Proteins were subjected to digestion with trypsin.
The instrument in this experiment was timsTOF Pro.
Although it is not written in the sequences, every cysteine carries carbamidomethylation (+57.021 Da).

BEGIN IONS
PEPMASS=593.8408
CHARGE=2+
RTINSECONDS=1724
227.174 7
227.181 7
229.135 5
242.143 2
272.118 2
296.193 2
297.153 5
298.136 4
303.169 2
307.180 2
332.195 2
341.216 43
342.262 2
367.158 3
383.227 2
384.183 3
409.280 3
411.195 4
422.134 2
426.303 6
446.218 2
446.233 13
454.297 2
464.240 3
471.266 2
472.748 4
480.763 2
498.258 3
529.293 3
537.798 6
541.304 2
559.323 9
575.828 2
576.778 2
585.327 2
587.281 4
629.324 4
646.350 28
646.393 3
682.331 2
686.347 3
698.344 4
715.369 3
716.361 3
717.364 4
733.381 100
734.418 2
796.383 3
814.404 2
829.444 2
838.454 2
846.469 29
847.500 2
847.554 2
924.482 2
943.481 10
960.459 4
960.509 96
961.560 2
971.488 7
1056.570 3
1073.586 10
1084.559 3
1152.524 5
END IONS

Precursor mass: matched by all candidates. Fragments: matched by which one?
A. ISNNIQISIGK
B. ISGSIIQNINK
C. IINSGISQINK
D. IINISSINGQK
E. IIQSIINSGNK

The peptide is IINISSINGQK (D).

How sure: 99%
Identified fragments:
227.174: b(2)+
332.195: y(3)+
341.216: b(3)+
426.303: a(4)+
446.233: y(4)+
454.297: b(4)+
480.763: y(9)++
559.323: y(5)+
585.327: precursor-NH3++
629.324: y(6)-NH3+
646.350: y(6)+
715.369: y(7)-H2O+
716.361: y(7)-NH3+
733.381: y(7)+
829.444: y(8)-NH3+
838.454: b(8)-NH3+
846.469: y(8)+
943.481: y(9)-NH3+
960.509: y(9)+
1056.570: y(10)-NH3+
1073.586: y(10)+